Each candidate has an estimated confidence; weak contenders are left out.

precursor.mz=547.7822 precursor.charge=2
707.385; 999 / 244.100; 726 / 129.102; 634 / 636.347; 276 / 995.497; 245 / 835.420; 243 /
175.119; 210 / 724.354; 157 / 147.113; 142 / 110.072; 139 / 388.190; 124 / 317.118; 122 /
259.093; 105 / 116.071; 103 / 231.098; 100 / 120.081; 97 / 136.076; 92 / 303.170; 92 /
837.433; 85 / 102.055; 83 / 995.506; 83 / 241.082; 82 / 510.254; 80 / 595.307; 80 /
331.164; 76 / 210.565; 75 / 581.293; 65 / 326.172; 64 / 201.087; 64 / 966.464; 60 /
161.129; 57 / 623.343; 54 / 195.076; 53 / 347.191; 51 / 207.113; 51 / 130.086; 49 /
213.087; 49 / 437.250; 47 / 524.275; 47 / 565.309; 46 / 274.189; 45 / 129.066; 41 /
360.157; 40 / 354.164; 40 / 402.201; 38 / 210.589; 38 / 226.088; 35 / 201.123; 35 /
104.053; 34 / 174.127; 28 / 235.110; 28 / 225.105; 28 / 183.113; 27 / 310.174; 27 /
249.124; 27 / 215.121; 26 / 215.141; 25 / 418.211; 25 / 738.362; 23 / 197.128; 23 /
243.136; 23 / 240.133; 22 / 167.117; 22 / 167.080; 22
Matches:
* KMPDIGE(me)YK (40%)
Neutral mass: 1093.550 Da
Labelled peaks: 104.053 = imm(M), 129.102 = y1-H2O, 130.086 = y1-NH3, 136.076 = imm(Y), 147.113 = y1, 303.170 = y5-H2O++, 310.174 = y2, 418.211 = y7++, 510.254 = y4, 623.343 = y5, 738.362 = y6, 835.420 = y7, 966.464 = y8

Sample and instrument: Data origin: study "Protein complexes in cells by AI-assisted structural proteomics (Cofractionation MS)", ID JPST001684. Source organism: Bacillus subtilis subsp. subtilis str. 168. Conditions of this sample: strain: 168. The proteins had been digested by trypsin. MS/MS acquired on Q Exactive.